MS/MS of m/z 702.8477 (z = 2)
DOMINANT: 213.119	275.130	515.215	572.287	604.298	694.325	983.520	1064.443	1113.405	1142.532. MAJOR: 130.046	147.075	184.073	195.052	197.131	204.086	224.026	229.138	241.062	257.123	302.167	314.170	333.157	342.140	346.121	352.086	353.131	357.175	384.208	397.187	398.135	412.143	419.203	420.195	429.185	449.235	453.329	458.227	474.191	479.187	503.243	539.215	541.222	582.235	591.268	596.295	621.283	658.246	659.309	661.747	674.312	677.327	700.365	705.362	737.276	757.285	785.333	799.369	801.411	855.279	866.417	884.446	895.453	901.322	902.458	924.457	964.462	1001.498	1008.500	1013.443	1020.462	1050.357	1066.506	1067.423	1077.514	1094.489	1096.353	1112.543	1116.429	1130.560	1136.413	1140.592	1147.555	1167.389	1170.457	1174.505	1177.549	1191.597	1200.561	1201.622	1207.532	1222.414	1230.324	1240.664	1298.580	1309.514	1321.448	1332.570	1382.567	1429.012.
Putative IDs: {"IITDEQTTVEQQ": "99%"}
Mods: none
Monoisotopic mass: 1403.6780 Da
Error: +2.0 ppm
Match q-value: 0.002
Protein match: Transmembrane protein 237 (TMEM237, Q96Q45)
Protein positions: 152-163
Measured neutral mass: 1403.681 Da
Stretches of unproven order: I1-E5
Interpreted peaks:
ion	m/z
b(9)-H2O	983.520
b(5)	572.287
y(2)	275.130
p-NH3++	694.325
y(5)	604.298
internal VEQ	357.175
b(8)-H2O	884.446
y(1)	147.075
b(7)	801.411
internal TDE	346.121
y(1)-NH3	130.046
internal TDEQ	474.191
internal TVEQ	458.227
b(9)	1001.498
b(8)	902.458
y(6)	705.362
b(6)	700.365
y(4)	503.243
internal TTV	302.167
y(2)-H2O	257.123
b(10)	1130.560
b(10)-H2O	1112.543

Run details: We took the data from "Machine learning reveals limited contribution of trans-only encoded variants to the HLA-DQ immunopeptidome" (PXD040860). Sample species: Homo sapiens. Recorded for this sample: run type: fraction series; strain: IHW09031; material: HLA-homozygous B lymphoblastoid cells; medium: RPMI with 15% fetal bovine serum and sodium pyruvate; extract: HLA-DQ-bound peptides (SPVL3 antibody affinity eluate); fraction: RP-HPLC fraction 16. Take into account that no protease digestion was applied to these peptides. Instrument for these spectra: TripleTOF 5600.